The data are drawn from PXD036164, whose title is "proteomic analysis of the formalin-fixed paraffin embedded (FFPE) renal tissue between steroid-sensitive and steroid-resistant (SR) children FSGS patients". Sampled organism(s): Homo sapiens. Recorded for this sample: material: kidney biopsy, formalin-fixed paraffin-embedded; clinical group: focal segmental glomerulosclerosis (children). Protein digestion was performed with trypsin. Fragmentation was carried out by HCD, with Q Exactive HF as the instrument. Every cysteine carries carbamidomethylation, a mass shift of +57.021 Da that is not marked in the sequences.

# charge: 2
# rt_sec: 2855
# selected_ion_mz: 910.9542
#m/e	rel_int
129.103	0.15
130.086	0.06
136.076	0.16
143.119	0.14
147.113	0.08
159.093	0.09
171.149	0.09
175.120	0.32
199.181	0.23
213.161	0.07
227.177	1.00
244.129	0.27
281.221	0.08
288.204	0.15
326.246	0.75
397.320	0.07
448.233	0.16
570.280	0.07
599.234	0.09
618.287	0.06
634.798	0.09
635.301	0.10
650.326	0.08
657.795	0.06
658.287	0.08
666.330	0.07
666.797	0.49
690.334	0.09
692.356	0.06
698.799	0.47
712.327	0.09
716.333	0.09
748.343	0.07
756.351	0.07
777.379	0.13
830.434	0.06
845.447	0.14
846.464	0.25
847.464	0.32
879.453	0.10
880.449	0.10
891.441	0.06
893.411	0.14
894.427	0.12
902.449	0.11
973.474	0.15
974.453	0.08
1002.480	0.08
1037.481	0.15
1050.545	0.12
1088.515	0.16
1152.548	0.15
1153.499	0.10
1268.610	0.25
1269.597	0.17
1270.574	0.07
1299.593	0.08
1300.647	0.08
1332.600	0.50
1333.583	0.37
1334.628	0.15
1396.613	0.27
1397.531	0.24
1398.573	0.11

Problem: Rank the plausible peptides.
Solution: LLVVPM[Oxidation]DGSHWFTM[Oxidation]R
ID confidence: 99%

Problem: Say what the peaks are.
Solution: imm. W = 159.093, y1+ = 175.120, a2+ = 199.181, b2+ = 227.177, b3+ = 326.246, y4+ = 570.280, y11-CH4SO++ = 666.797, y5-CH4SO+ = 692.356, y11++ = 698.799, y12-CH4SO++ = 716.333, y12++ = 748.343, y5+ = 756.351, y6+ = 893.411, precursor-NH3++ = 902.449, y8-CH4SO+ = 973.474, y8+ = 1037.481

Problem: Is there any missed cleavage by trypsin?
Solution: There are none.